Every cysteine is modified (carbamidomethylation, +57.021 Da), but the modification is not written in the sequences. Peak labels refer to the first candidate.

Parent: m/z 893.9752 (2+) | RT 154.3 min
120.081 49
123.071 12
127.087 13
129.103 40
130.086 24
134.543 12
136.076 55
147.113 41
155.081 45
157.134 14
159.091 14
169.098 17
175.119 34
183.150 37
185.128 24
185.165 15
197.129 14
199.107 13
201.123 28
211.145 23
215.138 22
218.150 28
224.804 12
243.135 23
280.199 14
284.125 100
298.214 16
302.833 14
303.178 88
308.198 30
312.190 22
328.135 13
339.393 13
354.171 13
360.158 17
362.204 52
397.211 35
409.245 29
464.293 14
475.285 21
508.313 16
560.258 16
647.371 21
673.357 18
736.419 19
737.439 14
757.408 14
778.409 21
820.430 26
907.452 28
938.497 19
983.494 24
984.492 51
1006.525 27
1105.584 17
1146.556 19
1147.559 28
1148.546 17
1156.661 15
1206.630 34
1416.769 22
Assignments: y1 +K (147.113); y2 +A (218.150); y4 +GS (362.204); y5 +I (475.285); y7 +AT (647.371); y8 +M (778.409); y9 +E (907.452); y10 +V (1006.525); y11 +V (1105.584); y12 +T (1206.630); y14 +PL (1416.769); y15++ +P (757.408); y1-H2O (129.103); y1-NH3 (130.086); y2-NH3 (201.123); internal-PPL (308.198); internal-PLT (312.190); internal-VEM (360.158); internal-PPLT (409.245); internal-PPLTV (508.313)
Sequence: AAMPPLTVVEMATIGSAK
Conf.: near certain
Modifications: none | Elemental formula: C78H135N19O24S2 | Calculated mass: 1785.9369 Da | Precursor mass error: -0.6 ppm | Explained intensity: 34% | Bonds covered: 12 of 17 | From protein: Probable amidohydrolase (PMI1259, B4F2U7) | Order not shown by the fragments: A1-M3, P5-L6, A12-T13, G15-S16
Probably co-isolated: LEPGELYYFAAIDGAR, charge 2, m/z 892.95; its peaks: y1 (175.119); b2 (243.135); y3 (303.178); y7 (673.357); y8 (820.430); y9 (983.494); y10 (1146.556)

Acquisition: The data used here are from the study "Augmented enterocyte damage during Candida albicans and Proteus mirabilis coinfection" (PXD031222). Organisms in this study: Candida albicans and Proteus mirabilis HI4320. Sample conditions: strain: HI4320; medium: KBM cell culture medium; treatment: none (unconditioned medium); time: 5 h. Enzyme used for proteolysis: trypsin. What were the spectra measured on? Q Exactive HF.